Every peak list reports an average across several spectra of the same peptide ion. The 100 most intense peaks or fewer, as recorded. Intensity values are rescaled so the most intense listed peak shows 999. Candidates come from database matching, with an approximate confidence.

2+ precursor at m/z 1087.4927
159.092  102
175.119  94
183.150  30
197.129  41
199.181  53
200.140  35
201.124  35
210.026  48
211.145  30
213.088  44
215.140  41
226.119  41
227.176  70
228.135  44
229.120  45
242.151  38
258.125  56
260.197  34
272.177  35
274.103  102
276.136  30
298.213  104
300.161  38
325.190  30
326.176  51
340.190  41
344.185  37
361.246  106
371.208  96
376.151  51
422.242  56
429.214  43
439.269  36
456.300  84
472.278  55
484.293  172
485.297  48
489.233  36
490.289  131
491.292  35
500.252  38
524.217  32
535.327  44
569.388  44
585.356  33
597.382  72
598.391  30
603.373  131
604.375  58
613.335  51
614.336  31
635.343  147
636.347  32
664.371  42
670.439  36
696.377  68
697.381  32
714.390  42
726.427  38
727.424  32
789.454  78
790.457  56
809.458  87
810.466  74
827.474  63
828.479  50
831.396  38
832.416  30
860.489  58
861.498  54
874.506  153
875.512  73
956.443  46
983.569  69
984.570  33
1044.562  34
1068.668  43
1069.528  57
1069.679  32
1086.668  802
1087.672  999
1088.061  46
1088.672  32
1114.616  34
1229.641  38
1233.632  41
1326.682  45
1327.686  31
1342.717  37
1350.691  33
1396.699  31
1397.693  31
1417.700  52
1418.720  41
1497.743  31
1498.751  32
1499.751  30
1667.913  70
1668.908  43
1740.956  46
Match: SGEIDM[+43.9898]TYNNMPIELFQK (highly likely)
PTMs: carboxylation on M6; Intensity explained: 10%; Residues the ladder does not order: S1-E3, I4-M6, N9-M11, P12-I13, F16-K18
Fragment annotation: 274.103 -> b3; 422.242 -> y3; 535.327 -> y4; 664.371 -> y5; 874.506 -> y7; 875.512 -> y7 M+1; 1233.632 -> y10; 1396.699 -> y11; 1397.693 -> y11 M+1; 1497.743 -> y12; 1498.751 -> y12 M+1; 1499.751 -> y12 M+2

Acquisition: The sample was obtained from Escherichia coli. Dissociation method: HCD.